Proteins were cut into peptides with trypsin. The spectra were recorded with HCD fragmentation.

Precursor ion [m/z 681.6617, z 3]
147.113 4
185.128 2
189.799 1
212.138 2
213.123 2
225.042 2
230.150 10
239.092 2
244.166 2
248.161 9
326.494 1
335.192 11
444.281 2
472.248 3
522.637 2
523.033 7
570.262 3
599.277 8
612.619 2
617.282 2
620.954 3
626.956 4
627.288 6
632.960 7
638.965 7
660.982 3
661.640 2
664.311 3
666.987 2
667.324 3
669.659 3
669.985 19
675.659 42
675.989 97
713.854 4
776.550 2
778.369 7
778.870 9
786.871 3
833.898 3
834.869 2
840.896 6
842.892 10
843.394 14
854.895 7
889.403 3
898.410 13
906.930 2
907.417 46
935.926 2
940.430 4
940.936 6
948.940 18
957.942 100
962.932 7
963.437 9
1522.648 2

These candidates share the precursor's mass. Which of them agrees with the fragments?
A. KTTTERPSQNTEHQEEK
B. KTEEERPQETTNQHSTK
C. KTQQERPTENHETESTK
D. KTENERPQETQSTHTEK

Option: B; peptide: KTEEERPQETTNQHSTK.

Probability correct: 0.99
Fragment assignments:
| m/z | ion |
|---|---|
| 147.113 | y1 |
| 212.138 | b2-H2O |
| 213.123 | b2-NH3 |
| 230.150 | b2 |
| 248.161 | y2 |
| 335.192 | y3 |
| 472.248 | y4 |
| 617.282 | b5 |
| 627.288 | y11-NH3++ |
| 638.965 | y16+++ |
| 675.659 | precursor-H2O+++ |
| 675.989 | precursor-NH3+++ |
| 713.854 | y12++ |
| 778.369 | y13++ |
| 778.870 | y13++ isotope |
| 833.898 | y14-H2O++ |
| 842.892 | y14++ |
| 843.394 | y14++ isotope |
| 854.895 | b14++ |
| 889.403 | b15-H2O++ |
| 898.410 | b15++ |
| 907.417 | y15++ |
| 940.430 | b16-NH3++ |
| 940.936 | b16-NH3++ isotope |
| 948.940 | b16++ |
| 957.942 | y16++ |